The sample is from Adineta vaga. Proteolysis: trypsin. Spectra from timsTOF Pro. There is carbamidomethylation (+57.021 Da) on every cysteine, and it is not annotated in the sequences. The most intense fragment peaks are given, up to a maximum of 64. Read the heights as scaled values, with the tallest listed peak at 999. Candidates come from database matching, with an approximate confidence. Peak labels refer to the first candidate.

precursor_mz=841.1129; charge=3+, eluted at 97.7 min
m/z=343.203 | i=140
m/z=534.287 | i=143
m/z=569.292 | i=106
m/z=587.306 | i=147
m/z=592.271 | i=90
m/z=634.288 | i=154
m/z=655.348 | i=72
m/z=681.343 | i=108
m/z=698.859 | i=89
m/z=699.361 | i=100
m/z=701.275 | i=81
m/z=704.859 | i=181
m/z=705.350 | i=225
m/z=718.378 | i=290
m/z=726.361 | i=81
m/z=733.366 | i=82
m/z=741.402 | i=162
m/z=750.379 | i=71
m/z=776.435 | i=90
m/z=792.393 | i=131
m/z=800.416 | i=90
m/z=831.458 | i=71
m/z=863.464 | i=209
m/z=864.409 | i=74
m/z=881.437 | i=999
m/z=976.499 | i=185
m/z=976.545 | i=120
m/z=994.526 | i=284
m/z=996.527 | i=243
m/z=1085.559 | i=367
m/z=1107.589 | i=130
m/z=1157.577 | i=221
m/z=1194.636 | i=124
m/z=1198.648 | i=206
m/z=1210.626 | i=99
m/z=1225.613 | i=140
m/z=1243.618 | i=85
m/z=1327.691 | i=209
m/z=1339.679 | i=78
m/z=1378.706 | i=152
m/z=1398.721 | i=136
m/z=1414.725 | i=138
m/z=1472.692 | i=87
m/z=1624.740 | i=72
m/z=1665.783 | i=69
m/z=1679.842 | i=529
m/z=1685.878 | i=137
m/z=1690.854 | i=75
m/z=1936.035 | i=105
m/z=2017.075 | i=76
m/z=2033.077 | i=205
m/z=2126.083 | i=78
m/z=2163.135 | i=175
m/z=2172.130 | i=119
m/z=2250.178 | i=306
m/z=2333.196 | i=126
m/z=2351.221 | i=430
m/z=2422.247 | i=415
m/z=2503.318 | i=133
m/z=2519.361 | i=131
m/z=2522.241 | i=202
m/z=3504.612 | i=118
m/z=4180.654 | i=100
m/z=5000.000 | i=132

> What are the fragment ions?
b10-H2O++ (534.287) | b6-H2O (569.292) | b6 (587.306) | b12-H2O++ (655.348) | b13-H2O++ (698.859) | b13-H2O++ iso1 (699.361) | y6 (718.378) | y7-NH3 (864.409) | y7 (881.437) | y8-H2O (976.499) | y8 (994.526) | b10 (1085.559) | y10 (1194.636) | b11 (1198.648) | b12 (1327.691) | b13 (1414.725) | y17-NH3 (2017.075) | y18 (2163.135) | y19 (2250.178) | y20-H2O (2333.196) | y20 (2351.221) | y21 (2422.247)

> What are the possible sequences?
#1 VATSEVFTHLLESLIYNNLETK	99%

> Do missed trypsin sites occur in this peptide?
No, none.

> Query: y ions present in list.
y6, y7, y8, y10, y18, y19, y20 and y21.

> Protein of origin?
Sec1-like protein (XAT740_LOCUS1671, A0A813R1S0, Adineta ricciae), residues 331 to 352.